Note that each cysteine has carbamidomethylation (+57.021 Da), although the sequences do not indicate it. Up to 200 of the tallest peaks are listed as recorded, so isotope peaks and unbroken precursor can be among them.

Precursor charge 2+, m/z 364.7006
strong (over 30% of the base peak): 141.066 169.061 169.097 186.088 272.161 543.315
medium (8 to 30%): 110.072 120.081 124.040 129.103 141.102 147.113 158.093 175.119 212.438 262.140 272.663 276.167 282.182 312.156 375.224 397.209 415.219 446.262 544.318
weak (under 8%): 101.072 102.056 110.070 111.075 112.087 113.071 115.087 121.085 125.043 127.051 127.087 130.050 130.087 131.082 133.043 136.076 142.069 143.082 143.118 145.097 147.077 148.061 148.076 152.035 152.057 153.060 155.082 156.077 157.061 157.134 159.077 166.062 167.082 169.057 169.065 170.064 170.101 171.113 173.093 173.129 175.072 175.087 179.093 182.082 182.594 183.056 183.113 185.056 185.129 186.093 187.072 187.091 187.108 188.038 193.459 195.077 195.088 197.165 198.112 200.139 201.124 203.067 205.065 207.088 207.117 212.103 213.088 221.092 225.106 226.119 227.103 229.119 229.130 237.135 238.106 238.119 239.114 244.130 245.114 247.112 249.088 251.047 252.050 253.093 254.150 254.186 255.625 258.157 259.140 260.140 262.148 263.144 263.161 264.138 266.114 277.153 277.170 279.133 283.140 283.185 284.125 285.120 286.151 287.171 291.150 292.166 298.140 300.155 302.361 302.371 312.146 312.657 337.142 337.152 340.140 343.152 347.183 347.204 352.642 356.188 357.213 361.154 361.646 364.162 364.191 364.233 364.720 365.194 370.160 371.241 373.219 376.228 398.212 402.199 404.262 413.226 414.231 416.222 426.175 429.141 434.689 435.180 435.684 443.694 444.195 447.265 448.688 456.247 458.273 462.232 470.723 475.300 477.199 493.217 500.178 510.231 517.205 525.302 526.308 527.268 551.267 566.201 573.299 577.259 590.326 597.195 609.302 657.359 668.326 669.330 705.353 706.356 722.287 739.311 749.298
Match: ANPAIDK
Conf.: confident
Formula: C31H53N9O11
Intensity explained: 60%
Backbone bonds with an ion: 6 of 6
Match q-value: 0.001
Peak labels: 147.113: y1, 262.140: y2, 375.224: y3, 446.262: y4, 543.315: y5, 272.161: y5 2+, 657.359: y6, 186.088: b2, 283.140: b3, 129.103: y1-H2O, 130.087: y1-NH3, 244.130: y2-H2O, 245.114: y2-NH3, 357.213: y3-H2O, 525.302: y5-H2O, 169.061: b2-NH3, 266.114: b3-NH3, 337.152: b4-NH3, 158.093: a2, 356.188: parent-NH3 2+, 141.102: internal PA-CO, 157.134: internal AI-CO, 169.097: internal PA, 185.129: internal AI, 201.124: internal ID-CO, 212.103: internal NP, 229.119: internal ID, 282.182: internal PAI, 300.155: internal AID, 397.209: internal PAID, 170.064: b2-NH3 iso1, 170.101: internal PA iso1, 187.091: b2 iso1, 263.144: y2 iso1, 272.663: y5 2+ iso1, 283.185: internal PAI iso1, 376.228: y3 iso1, 398.212: internal PAID iso1, 447.265: y4 iso1, 526.308: y5-H2O iso1, 544.318: y5 iso1

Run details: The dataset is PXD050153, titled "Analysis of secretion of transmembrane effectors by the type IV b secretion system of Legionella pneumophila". Material from Legionella pneumophila was analysed. The proteins had been digested by trypsin. Tandem mass spectra were obtained on Q Exactive by means of HCD fragmentation.